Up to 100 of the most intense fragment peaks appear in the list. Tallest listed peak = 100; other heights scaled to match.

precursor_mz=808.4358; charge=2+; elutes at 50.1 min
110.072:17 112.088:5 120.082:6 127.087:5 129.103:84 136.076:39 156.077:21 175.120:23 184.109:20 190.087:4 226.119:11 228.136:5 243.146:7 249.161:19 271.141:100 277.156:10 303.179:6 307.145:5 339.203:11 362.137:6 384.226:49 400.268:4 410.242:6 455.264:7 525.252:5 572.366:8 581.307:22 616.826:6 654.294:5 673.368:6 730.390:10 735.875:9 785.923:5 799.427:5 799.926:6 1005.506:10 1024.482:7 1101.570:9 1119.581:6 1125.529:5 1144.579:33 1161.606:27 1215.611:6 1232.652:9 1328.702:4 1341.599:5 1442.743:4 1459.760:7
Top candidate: (cam)-VNLAPFSEELRQR
Assignment confidence: 0.90
Modifications: carbamidomethylation on the N-terminus; Chemical formula: C70H114N22O22; Intensity explained: 65%; Order not shown by the fragments: P5-E9, L10-R11
Ions assigned:
- b2, 271.141
- a1, 129.103
- b3, 384.226
- y9-NH3, 1144.579
- y9, 1161.606
- y1, 175.120
- y9²⁺, 581.307
- y12²⁺, 730.390
- y10, 1232.652
- y4, 572.366
- b4, 455.264
- y12, 1459.760
- a2, 243.146
- y10²⁺, 616.826
- y2, 303.179
- imm(F), 120.082
- precursor-NH3²⁺, 799.926
- y10-NH3, 1215.611
- y11²⁺, 673.368
- precursor-H2O²⁺, 799.427
- imm(R-NH3), 112.088
- int NL, 228.136
- y11-NH3, 1328.702
- y12-NH3, 1442.743

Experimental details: The sample was taken from Equus caballus. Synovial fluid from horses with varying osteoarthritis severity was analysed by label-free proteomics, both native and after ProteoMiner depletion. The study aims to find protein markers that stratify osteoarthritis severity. Cleavage enzyme: trypsin. Acquisition instrument: Q Exactive.